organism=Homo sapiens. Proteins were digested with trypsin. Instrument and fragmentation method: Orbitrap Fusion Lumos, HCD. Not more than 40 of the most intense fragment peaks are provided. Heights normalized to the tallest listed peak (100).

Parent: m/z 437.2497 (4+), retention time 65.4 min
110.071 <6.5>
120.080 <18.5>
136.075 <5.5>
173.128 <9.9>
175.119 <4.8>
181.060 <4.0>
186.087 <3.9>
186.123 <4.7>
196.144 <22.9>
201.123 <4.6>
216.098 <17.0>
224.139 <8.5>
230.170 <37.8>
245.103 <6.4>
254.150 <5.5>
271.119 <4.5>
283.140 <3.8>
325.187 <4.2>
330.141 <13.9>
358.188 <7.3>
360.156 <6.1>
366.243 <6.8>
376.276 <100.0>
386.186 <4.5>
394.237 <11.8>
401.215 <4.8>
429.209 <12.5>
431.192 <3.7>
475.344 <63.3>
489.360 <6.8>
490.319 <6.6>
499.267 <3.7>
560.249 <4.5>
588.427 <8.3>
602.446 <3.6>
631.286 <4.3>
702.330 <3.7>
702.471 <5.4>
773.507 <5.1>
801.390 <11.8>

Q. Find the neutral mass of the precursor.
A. With 1.00728 as the proton mass, (m/z − 1.00728) × 4 = 1744.970 Da.

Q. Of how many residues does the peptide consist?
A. 15 residues long.

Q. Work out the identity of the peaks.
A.
ion	m/z
y1	376.276
y2	475.344
y3	588.427
y4	702.471
y5	773.507
b2	216.098
b3	330.141
b4	429.209
b5	560.249
b6	631.286
b7	702.330
a4	401.215
internal SI-CO	173.128
internal AN	186.087
internal SI	201.123
cleaved tag	230.170

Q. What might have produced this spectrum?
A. SQNVMAAASIANIVK[+229.1629]
Probability correct: 99%

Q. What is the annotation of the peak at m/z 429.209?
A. The identity of the m/z 429.209 peak is b4: the first 4 residues (SQNV), charge 1+.

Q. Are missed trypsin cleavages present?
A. None were missed.

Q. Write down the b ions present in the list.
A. b2, b3, b4, b5, b6 and b7.